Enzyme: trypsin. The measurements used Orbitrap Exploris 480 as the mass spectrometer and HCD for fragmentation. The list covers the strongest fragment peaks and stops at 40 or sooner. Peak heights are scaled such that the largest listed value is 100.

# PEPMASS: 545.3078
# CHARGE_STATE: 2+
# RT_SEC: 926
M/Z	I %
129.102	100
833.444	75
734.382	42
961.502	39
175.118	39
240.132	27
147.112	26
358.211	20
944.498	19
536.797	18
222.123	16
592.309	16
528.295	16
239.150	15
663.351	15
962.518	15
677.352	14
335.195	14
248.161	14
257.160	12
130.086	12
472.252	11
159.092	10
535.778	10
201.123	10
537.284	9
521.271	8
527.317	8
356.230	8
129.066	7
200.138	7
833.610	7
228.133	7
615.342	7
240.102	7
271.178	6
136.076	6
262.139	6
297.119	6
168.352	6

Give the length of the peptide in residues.
It contains 10 residues.

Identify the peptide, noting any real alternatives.
KQVAAAWSTK, 99%

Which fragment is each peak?
147.112 is y1 +K | 248.161 is y2 +T | 335.195 is y3 +S | 521.271 is y4 +W | 592.309 is y5 +A | 663.351 is y6 +A | 734.382 is y7 +A | 833.444 is y8 +V | 961.502 is y9 +Q | 257.160 is b2 +KQ | 356.230 is b3 +V | 472.252 is b9++ | 129.102 is y1-H2O | 130.086 is y1-NH3 | 944.498 is y9-NH3 | 239.150 is b2-H2O | 240.132 is b2-NH3 | 536.797 is p-NH3++ | 200.138 is internal QV-CO | 228.133 is internal QV | 159.092 is Imm-W

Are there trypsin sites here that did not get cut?
Cleavage did not occur after K1; the total is 1.

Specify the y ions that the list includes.
y1, y2, y3, y4, y5, y6, y7, y8 and y9.